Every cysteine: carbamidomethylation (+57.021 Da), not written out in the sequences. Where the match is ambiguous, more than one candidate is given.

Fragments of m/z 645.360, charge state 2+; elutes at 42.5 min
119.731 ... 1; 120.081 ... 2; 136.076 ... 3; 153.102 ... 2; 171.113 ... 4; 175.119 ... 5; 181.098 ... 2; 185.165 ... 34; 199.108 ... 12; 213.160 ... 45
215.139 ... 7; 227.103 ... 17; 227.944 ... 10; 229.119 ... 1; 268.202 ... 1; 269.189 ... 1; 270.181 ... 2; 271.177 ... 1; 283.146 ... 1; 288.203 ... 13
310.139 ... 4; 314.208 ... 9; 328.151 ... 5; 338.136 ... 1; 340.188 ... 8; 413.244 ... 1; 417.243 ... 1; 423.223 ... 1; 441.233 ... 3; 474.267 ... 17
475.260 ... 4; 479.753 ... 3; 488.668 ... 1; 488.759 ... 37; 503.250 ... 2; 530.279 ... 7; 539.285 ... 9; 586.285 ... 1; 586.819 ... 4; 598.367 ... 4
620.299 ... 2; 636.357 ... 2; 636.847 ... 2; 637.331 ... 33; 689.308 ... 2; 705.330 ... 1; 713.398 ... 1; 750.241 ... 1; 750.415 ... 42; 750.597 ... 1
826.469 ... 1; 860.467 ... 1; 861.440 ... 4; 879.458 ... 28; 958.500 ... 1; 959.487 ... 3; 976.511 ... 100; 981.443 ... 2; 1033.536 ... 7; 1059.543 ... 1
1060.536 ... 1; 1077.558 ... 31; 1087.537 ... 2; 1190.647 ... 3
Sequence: VLTPELYGELR
Probability: 99%
Modified residues: none; Chemical formula: C59H96N14O18; Calculated mass: 1288.7027 Da; Cleavages seen: 10 of 10; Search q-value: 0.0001; Species: Heterocephalus glaber; Neutral mass: 1288.705 Da; Order taken from the database: none
Interpreted peaks:
976.51 → y8+
213.16 → b2+
750.42 → y6+
488.76 → y8++
185.17 → a2+
637.33 → y5+
1077.56 → y9+
879.46 → y7+
474.27 → y4+
227.10 → internal PE
288.20 → y2+
199.11 → internal TP
314.21 → b3+
539.29 → y9++
340.19 → internal PEL
530.28 → y9-H2O++
215.14 → internal LT
328.15 → internal TPE
175.12 → y1+
310.14 → internal TPE-H2O
586.82 → y10-H2O++
171.11 → internal TP-CO
861.44 → y7-H2O+
441.23 → internal LTPE
1190.65 → y10+
959.49 → y8-NH3+
479.75 → y8-H2O++
136.08 → Y immonium
636.36 → prec-H2O++
503.25 → internal PELY
181.10 → internal TP-H2O
636.85 → prec-NH3++
620.30 → y5-NH3+
958.50 → y8-H2O+
1060.54 → y9-NH3+
1059.54 → y9-H2O+
271.18 → y2-NH3+
417.24 → y3+

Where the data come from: Species listed for the study: Mus musculus and Heterocephalus glaber. Recorded for this sample: extract: in-gel tryptic digest. The digesting enzyme was trypsin. Note that the data were acquired on Orbitrap Exploris 480 with HCD fragmentation.